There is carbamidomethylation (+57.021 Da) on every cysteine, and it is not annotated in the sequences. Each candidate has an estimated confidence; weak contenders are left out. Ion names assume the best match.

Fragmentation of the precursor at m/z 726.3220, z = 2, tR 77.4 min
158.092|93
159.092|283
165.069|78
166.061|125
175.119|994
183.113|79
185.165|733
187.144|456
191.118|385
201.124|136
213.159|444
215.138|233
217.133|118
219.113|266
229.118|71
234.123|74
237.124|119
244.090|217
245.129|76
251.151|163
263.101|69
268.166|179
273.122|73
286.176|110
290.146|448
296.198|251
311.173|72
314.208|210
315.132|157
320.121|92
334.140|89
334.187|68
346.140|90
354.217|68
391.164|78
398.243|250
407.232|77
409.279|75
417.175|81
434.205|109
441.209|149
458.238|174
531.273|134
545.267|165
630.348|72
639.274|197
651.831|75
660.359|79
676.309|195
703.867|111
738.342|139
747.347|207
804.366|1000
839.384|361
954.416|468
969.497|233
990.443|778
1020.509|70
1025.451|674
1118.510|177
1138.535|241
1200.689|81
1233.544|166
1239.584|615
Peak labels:
y1 +R 175.119
y2 +D 290.146
y4 +PA 458.238
y5 +S 545.267
y6 +M 676.309
y7 +A 747.347
y8 +G 804.366
y9 +W 990.443
y11 +GA 1118.510
y12 +D 1233.544
b2 +AF 219.113
b3 +D 334.140
b4 +G 391.164
y1-NH3 158.092
y2-NH3 273.122
y4-NH3 441.209
a2 191.118
W immonium 159.092
Candidate sequences:
  AFDGAWGAMSPADR | almost certain, 99%
Modified residues: none | Chemical formula: C63H90N18O20S | Mass error: -0.3 ppm | Share of listed intensity explained: 40% | Cleavages seen: 11 of 13 | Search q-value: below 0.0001 | Source protein: Gamma-Glu-gamma-aminobutyraldehyde dehydrogenase, NAD(P)H-dependent (puuC, Q1LQL3) | Protein's organism: Cupriavidus metallidurans | Neutral mass: 1450.629 Da | Order not fixed by the main ion series: A1-F2, P11-A12
Likely co-fragmented peptide: IVTLADTVYADDR/2 at m/z 726.37, with b2 213.159, b3 314.208, y5 639.274, y6 738.342, y8 954.416, y9 1025.451, y10 1138.535, y11 1239.584

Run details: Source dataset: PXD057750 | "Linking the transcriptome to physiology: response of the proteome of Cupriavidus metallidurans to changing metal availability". The sample was obtained from Cupriavidus metallidurans CH34. Sample conditions: medium: Tris-buffered mineral salt medium with sodium gluconate. Proteolysis: trypsin. Precursors were fragmented using HCD; instrument: Orbitrap Exploris 480.